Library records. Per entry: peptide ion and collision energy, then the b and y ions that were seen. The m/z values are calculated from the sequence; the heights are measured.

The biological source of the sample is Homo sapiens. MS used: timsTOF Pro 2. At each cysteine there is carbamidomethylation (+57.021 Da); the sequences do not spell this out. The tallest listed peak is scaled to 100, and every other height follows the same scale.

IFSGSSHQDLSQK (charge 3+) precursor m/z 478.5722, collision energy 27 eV
362.203   100 [y3+]
660.813   92 [y12++]
261.160   81 [b2+]
587.278   79 [y11++]
718.373   77 [y6+]
644.302   75 [b12++]
515.252   70 [y9++]
428.220   67 [y7++]
959.422   66 [b9+]
543.762   65 [y10++]
348.192   62 [b3+]
475.287   61 [y4+]
942.464   50 [y8+]
1029.496   45 [y9+]
1086.517   33 [y10+]
855.432   28 [y7+]
590.314   28 [y5+]

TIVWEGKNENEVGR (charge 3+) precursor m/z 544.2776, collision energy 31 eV
574.294   100 [y5+]
945.475   85 [y8+]
566.273   85 [y10++]
659.313   76 [y11++]
460.251   61 [y4+]
817.380   60 [y7+]
708.847   59 [y12++]
1131.539   58 [y10+]
1002.496   51 [y9+]
232.140   49 [y2+]
501.752   49 [y9++]
703.337   49 [y6+]
331.209   33 [y3+]
629.329   22 [b5+]
686.351   22 [b6+]

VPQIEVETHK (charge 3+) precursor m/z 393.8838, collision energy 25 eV
284.172   100 [y2+]
742.373   55 [y6+]
514.262   51 [y4+]
613.330   44 [y5+]
855.457   35 [y7+]

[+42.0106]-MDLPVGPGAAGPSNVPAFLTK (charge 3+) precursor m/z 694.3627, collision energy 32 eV
840.459   100 [y18++]
775.471   74 [y7+]
537.303   71 [y10++]
361.245   58 [y3+]
742.399   52 [y16++]
954.515   50 [y20++]
499.222   48 [b4+]
676.403   42 [y6+]
289.085   40 [b2+]
1073.599   38 [y10+]
402.169   32 [b3+]

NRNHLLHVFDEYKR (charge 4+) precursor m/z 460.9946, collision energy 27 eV
547.275   100 [y8++]
595.320   93 [y4+]
688.347   88 [b11++]
443.244   86 [b7++]
603.817   86 [y9++]
623.826   85 [b10++]
522.253   83 [b4+]
429.211   82 [y6++]
492.778   74 [b8++]
385.194   69 [b3+]
374.714   64 [b6++]
857.415   62 [y6+]
303.214   61 [y2+]
710.347   58 [y5+]
748.421   58 [b6+]
635.337   40 [b5+]
466.277   38 [y3+]
956.484   27 [y7+]
885.480   7 [b7+]
1319.711   6 [y10+]

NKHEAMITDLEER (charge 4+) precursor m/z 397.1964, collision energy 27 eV
304.162   100 [y2+]
580.284   42 [b5+]
273.648   42 [y4++]
356.166   40 [b6++]
290.646   35 [b5++]
380.204   33 [b3+]
412.708   28 [b7++]
433.204   28 [y3+]
546.288   27 [y4+]
711.324   27 [b6+]
509.247   21 [b4+]
762.363   17 [y6+]
824.408   16 [b7+]
661.315   8 [y5+]